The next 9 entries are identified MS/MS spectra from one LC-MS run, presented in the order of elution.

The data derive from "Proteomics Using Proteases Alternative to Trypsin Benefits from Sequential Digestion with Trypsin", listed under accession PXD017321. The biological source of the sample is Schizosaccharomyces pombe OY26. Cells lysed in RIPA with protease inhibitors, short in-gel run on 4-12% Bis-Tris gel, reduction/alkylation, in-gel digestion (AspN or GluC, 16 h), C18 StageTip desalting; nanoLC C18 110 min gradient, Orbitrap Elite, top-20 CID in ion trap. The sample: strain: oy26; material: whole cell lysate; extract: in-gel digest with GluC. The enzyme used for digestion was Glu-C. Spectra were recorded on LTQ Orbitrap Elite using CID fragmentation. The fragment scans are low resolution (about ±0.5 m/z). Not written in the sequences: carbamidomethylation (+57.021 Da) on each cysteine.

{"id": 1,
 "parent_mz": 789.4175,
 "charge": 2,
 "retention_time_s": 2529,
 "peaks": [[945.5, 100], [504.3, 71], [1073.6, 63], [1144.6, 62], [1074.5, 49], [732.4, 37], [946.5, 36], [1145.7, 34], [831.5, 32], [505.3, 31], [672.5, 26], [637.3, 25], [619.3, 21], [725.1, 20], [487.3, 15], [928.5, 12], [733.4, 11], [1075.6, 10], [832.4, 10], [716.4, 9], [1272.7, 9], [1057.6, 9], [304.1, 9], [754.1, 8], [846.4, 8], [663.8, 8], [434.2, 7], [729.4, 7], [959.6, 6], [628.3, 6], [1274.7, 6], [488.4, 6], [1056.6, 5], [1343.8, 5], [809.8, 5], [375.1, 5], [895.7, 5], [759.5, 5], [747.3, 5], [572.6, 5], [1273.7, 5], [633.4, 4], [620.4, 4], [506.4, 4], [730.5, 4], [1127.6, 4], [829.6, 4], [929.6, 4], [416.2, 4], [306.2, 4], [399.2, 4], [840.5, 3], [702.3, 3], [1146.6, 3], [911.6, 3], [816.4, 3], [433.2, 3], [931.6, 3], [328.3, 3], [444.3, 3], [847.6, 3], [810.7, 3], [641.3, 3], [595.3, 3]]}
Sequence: AYAKAKNVIDAERE (0.99)
Source protein: Eukaryotic translation initiation factor 3 subunit A (tif32, O74760)
Peaks accounted for: y2 = 304.1, b3 = 306.2, y3 = 433.2, b4 = 434.2, b5-18 or y4-17 = 487.3, y4 = 504.3, y5 = 619.3, y5 13C = 620.4, b6 = 633.4, y11^2+ = 637.3, y12^2+ = 672.5, b13^2+ = 716.4, b7-18 = 729.4, y6 = 732.4, y6 13C = 733.4, b7 = 747.3, y13^2+ = 754.1, b8-17 = 829.6, y7 = 831.5, y7 13C = 832.4, b8 = 846.4, y8-17 = 928.5, y8-17 13C = 929.6, a9 = 931.6, y8 = 945.5, y8 13C = 946.5, b9 = 959.6, b10-17 = 1057.6, y9 = 1073.6, y10 = 1144.6, y11 = 1272.7, y11 13C = 1273.7, b12 = 1274.7, y12 = 1343.8

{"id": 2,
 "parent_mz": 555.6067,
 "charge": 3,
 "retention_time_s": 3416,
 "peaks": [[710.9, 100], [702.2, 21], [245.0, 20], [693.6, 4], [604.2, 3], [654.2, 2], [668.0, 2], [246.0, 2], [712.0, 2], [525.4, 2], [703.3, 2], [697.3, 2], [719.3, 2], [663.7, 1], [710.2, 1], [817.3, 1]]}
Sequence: VNRAYDNGKGMTIPE (0.90)
Source protein: Aconitase-ribosomal protein bL21m fusion protein (aco2, Q9P7D4)
Peaks accounted for: y2 = 245.0, b12^2+ = 654.2, b6-17 or b13-18^2+ = 702.2, b13^2+ = 710.9

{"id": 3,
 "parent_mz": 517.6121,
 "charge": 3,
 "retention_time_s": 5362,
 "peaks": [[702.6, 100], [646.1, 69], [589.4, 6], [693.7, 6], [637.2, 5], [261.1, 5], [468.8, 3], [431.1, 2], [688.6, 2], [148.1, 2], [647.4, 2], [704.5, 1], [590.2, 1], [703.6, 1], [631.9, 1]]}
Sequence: KWNTGKLDSFLIE (0.90)
Source protein: 6-phosphogluconate dehydrogenase, decarboxylating (SPBC660.16, P78812)
Peaks accounted for: y1 = 148.1, y2 = 261.1, b11^3+ = 431.1, b12^3+ = 468.8, b10^2+ = 589.4, b11^2+ = 646.1, b12-18^2+ = 693.7, b12^2+ = 702.6

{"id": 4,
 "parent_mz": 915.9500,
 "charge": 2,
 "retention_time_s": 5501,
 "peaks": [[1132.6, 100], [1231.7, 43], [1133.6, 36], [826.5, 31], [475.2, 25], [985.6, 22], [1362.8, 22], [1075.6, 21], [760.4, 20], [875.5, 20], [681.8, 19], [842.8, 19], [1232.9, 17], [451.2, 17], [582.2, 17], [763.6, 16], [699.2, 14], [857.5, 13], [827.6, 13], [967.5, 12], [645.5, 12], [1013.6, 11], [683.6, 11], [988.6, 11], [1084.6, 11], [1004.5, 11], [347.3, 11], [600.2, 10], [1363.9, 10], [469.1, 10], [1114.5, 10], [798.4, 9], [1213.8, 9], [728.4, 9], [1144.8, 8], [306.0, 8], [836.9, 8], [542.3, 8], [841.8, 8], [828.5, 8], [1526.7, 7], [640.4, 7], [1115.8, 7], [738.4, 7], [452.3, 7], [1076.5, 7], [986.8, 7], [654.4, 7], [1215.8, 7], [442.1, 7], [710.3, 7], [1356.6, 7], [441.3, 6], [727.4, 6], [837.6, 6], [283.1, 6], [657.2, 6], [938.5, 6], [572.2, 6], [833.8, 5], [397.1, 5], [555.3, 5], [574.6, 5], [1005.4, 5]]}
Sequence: SAFYMVGSIDDAVKKAE (0.99)
Source protein: ATP synthase subunit beta, mitochondrial (atp2, P22068)
Peaks accounted for: b3 = 306.0, y3 = 347.3, a4 = 441.3, b4-18 = 451.2, b4-18 13C = 452.3, b4 = 469.1, y4 = 475.2, a5 = 572.2, y5 = 574.6, b5-18 = 582.2, b5 = 600.2, y6 = 645.5, y13^2+ = 681.8, b6 = 699.2, a7 = 728.4, b7-18 = 738.4, y7 = 760.4, y14^2+ = 763.6, y15^2+ = 836.9, y8-18 = 857.5, y8 = 875.5, b9-18 = 938.5, y9 = 988.6, y10 = 1075.6, y10 13C = 1076.5, y11-18 = 1114.5, y11 = 1132.6, y11 13C = 1133.6, y12 = 1231.7, y12 13C = 1232.9, b13 = 1356.6, y13 = 1362.8, y13 13C = 1363.9

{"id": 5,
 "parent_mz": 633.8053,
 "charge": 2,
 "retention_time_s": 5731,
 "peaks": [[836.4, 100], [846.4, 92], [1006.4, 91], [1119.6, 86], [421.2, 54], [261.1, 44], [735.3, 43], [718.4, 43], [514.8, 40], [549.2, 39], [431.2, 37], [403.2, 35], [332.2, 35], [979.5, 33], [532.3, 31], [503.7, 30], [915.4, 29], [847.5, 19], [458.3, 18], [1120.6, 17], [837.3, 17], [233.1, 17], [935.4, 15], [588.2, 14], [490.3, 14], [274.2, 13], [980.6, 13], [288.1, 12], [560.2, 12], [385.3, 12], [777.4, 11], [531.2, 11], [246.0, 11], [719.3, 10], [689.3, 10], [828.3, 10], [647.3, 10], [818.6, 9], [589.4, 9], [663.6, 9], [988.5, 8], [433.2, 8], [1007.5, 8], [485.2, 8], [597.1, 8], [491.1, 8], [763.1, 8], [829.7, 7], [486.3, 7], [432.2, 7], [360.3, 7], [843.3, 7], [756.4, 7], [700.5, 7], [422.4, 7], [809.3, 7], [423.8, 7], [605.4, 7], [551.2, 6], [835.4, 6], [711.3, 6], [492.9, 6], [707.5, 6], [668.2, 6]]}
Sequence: FIAVTDAQCLE (0.98)
Source protein: Tryptophan synthase (trp2, O13831)
Peaks accounted for: a2 = 233.1, y2 or b2 = 261.1, b3 = 332.2, y3 = 421.2, b4 = 431.2, b4 13C = 432.2, y4-18 = 531.2, b5 = 532.3, y4 = 549.2, b6 = 647.3, b7-18 = 700.5, b7 = 718.4, b7 13C = 719.3, y6 = 735.3, y7 = 836.4, y7 13C = 837.3, b8 = 846.4, b8 13C = 847.5, y8 = 935.4, y9 = 1006.4, y9 13C = 1007.5, y10 = 1119.6, y10 13C = 1120.6

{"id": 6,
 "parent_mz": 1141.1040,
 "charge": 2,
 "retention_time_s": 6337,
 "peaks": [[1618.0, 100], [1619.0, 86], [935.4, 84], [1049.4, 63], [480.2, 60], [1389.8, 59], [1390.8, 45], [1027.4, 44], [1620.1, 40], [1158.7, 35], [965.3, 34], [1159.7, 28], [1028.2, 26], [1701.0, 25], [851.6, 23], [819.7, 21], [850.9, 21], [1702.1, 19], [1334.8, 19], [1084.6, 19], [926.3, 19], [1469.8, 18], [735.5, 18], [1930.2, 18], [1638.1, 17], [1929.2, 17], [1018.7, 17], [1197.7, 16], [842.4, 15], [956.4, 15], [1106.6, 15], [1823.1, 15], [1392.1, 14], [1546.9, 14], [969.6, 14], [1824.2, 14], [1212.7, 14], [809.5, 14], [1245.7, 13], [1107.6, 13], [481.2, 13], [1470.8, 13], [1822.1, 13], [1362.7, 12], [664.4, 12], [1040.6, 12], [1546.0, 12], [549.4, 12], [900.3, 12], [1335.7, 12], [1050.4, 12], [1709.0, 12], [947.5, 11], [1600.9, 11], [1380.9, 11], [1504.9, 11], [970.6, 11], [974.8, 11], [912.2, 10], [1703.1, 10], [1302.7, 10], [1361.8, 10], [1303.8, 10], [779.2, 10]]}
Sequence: LAPAPVDPSVHKWFYISGSPL (0.99)
Source protein: Inorganic pyrophosphatase (ppa1, P19117)
Peaks accounted for: b6 = 549.4, b7 = 664.4, y14^2+ = 809.5, b10 = 947.5, y17^2+ = 965.3, b19^2+ = 1027.4, y19^2+ = 1049.4, b11 = 1084.6, y10 = 1197.7, b12 = 1212.7, y11 = 1334.8, y11 13C = 1335.7, b13-18 = 1380.9, b14 = 1546.0, b14 13C = 1546.9, y14-17 = 1600.9, y14 = 1618.0, y14 13C = 1619.0, b15 = 1709.0, b16 = 1822.1, b16 13C = 1823.1, y17 = 1929.2, y17 13C = 1930.2

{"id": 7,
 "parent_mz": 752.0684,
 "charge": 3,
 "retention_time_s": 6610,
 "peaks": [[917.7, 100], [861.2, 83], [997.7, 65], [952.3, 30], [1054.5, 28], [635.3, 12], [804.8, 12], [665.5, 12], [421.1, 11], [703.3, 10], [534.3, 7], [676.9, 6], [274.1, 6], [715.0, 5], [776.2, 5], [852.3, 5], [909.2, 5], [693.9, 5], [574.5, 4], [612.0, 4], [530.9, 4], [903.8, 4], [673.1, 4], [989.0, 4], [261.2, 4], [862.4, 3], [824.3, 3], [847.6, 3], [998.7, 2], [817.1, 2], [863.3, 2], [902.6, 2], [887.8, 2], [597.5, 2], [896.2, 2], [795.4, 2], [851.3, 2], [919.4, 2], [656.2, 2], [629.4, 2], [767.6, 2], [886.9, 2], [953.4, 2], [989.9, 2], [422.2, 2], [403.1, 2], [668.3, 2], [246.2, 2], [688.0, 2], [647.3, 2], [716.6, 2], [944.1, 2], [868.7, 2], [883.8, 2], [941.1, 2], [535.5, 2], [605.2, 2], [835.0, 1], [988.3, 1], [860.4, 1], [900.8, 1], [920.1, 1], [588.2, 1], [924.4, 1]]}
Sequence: NKLILGNDIHFSPTGLICLE (0.90)
Source protein: Probable low-specificity L-threonine aldolase (gly1, O13940)
Peaks accounted for: y2 = 261.2, y3 = 421.1, y3 13C = 422.2, y4 = 534.3, y4 13C = 535.5, b18^3+ = 665.5, b12^2+ = 676.9, y12^2+ = 693.9, b19^3+ = 703.3, b14^2+ = 776.2, b15^2+ = 804.8, b16^2+ = 861.2, y8 = 902.6, b17^2+ = 917.7, b18^2+ = 997.7, b19^2+ = 1054.5

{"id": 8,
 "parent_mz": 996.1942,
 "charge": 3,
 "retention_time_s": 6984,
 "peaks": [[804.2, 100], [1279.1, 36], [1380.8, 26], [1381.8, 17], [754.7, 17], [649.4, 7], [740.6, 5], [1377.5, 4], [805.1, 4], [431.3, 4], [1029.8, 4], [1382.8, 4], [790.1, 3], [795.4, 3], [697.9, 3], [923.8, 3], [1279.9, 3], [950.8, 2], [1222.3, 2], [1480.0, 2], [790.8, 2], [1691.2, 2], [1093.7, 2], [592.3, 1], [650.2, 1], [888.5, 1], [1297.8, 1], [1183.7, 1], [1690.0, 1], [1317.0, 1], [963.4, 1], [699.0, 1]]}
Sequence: HLDDNRVLGYNPLVPAALVQQEIPVSE (0.90)
Source protein: Phospho-2-dehydro-3-deoxyheptonate aldolase, tyrosine-inhibited (aro4, Q9UT09)
Peaks accounted for: y4 = 431.3, b11^2+ = 649.4, b12^2+ = 697.9, b13^2+ = 754.7, b14^2+ = 804.2, b17^2+ = 923.8, b19^2+ = 1029.8, b10 = 1183.7, b22^2+ = 1222.3, b23^2+ = 1279.1, y13 = 1380.8, y13 13C = 1381.8, y14 = 1480.0, y16 = 1690.0

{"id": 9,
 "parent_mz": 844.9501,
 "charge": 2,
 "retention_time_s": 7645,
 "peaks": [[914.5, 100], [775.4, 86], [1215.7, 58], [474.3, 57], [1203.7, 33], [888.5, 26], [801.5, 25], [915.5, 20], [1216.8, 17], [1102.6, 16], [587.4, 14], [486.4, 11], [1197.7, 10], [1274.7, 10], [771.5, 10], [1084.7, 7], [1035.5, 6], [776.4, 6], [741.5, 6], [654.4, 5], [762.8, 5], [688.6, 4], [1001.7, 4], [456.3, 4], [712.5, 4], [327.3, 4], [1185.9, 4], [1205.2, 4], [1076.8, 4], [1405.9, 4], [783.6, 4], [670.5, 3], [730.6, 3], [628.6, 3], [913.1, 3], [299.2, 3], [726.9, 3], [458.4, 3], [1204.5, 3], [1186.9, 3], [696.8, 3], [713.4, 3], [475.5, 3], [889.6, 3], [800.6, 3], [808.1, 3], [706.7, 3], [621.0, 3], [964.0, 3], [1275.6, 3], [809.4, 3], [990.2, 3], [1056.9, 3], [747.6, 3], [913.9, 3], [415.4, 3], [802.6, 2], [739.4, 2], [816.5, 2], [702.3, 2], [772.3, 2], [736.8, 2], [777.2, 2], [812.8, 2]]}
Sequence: VLAMAPAFISTLPTGAE (0.99)
Source protein: Hexokinase-2 (hxk2, P50521)
Peaks accounted for: b4 = 415.4, y5 = 474.3, y5 13C = 475.5, b5 = 486.4, y6 = 587.4, b7 = 654.4, y8 = 775.4, y8 13C = 776.4, b8-18 = 783.6, b8 = 801.5, b8 13C = 802.6, y9 = 888.5, y9 13C = 889.6, b9 = 914.5, b9 13C = 915.5, b10 = 1001.7, y10 = 1035.5, b11-18 = 1084.7, b11 = 1102.6, b12-18 = 1197.7, y12 = 1203.7, y12 13C = 1204.5, b12 = 1215.7, b12 13C = 1216.8, y13 = 1274.7, y13 13C = 1275.6